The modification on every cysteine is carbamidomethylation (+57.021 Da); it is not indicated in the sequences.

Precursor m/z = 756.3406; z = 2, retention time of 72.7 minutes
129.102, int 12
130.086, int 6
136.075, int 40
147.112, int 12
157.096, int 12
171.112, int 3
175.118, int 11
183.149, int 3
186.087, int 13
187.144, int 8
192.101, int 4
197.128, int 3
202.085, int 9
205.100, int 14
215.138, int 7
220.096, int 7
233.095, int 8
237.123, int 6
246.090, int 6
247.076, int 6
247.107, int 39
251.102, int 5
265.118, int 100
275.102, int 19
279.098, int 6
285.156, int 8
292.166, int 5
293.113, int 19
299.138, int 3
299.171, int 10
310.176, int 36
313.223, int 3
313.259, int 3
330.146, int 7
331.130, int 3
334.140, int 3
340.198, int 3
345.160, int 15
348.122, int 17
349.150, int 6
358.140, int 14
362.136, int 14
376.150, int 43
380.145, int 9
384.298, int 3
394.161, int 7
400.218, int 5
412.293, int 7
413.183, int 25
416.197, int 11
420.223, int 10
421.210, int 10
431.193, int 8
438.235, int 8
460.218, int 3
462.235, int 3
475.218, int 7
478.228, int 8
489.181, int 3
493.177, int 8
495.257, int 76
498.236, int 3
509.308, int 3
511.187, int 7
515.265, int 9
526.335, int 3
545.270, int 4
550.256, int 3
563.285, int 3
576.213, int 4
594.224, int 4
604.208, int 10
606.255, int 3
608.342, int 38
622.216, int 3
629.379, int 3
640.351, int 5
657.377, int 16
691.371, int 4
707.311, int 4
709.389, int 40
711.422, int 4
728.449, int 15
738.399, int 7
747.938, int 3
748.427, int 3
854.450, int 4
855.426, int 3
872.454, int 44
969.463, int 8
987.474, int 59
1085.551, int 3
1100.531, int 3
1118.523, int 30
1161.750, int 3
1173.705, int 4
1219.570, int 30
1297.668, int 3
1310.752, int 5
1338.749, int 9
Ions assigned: 147.112 [y1], 310.176 [y2], 438.235 [y3], 495.257 [y4], 608.342 [y5], 709.389 [y6], 872.454 [y7], 987.474 [y8], 1118.523 [y9], 1219.570 [y10], 293.113 [b2], 394.161 [b3], 129.102 [y1-H2O], 130.086 [y1-NH3], 292.166 [y2-H2O], 420.223 [y3-H2O], 421.210 [y3-NH3], 478.228 [y4-NH3], 691.371 [y6-H2O], 854.450 [y7-H2O], 855.426 [y7-NH3], 969.463 [y8-H2O], 275.102 [b2-H2O], 376.150 [b3-H2O], 622.216 [b5-H2O], 265.118 [a2], 171.112 [int(IG)], 186.087 [int(GQ)], 187.144 [int(TI-CO)], 197.128 [int(TI-H2O)], 205.100 [int(TM-CO)], 215.138 [int(TI)], 233.095 [int(TM)], 247.076 [int(MD)], 251.102 [int(DY-CO)], 279.098 [int(DY)], 299.171 [int(IGQ)], 348.122 [int(TMD)], 349.150 [int(GQY)], 362.136 [int(DYT-H2O)], 380.145 [int(DYT)], 400.218 [int(TIGQ)], 462.235 [int(IGQY)], 511.187 [int(YTMD)], 136.075 [Y immonium]
Possible identities:
  EYTMDYTIGQYK | 0.99
Modifications: none
Monoisotopic mass: 1510.6650 Da
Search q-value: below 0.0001
Source protein: 3-hydroxyisobutyryl-CoA hydrolase, mitochondrial (g.31990, A0A1B6H0K1)
Location: 118-129
Precursor neutral mass: 1510.667 Da
Order not fixed by the main ion series: E1-Y2

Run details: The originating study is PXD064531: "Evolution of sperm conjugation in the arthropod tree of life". Experimental condition: organism: Cuerna striata; material: spermatostyles (pooled from several males); extract: SDS-PAGE gel slice, in-gel tryptic digest; fraction: gel slice 2. Cleavage enzyme: trypsin. Source instrument: Orbitrap Fusion Lumos.